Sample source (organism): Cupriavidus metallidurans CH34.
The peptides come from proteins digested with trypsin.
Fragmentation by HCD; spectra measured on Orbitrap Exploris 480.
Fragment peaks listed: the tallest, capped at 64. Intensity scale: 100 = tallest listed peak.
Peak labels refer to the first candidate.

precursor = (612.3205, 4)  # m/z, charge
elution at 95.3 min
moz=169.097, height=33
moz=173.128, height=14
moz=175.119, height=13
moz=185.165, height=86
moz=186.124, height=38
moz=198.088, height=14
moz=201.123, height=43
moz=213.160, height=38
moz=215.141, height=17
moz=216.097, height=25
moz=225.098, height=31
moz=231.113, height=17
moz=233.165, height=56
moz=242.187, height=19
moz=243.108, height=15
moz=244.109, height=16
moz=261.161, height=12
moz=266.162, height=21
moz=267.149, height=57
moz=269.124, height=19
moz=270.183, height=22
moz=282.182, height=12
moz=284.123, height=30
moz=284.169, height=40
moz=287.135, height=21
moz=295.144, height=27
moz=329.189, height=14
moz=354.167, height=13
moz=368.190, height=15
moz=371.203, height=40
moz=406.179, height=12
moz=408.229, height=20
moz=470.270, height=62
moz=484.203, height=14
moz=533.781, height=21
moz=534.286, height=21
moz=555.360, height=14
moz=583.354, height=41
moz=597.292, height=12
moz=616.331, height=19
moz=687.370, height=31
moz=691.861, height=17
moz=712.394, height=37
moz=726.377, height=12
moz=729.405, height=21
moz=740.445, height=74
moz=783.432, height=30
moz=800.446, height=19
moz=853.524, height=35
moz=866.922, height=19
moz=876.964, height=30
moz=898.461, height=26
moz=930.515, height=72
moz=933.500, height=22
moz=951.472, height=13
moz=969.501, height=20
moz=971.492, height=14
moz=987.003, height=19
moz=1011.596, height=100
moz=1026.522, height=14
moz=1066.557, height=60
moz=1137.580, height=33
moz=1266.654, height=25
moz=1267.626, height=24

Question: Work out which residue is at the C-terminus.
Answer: K = lysine.

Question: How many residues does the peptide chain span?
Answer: The peptide is 22 residues long.

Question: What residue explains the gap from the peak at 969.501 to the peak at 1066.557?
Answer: The gap equals 97.056 and corresponds to proline (P), which has a residue mass of 97.053.

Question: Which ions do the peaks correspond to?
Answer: y2-18 266.162 | y2-17 267.149 | b3-18 269.124 | internal PAD 284.123 | y2 284.169 | b3 287.135 | y3 371.203 | internal FFI 408.229 | y4 470.270 | internal PADAE 484.203 | y10^2 533.781 | y10^2 isotope 534.286 | y5 583.354 | y6 712.394 | y13^2 726.377 | y7 783.432 | y16^2 876.964 | y8 898.461 | y17^2 933.500 | y9-18 951.472 | y9 969.501 | y10 1066.557 | y11 1137.580 | y12 1266.654

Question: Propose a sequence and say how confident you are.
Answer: ASQFFISTLK(+57.02)EAPADAEIVSHK (85%)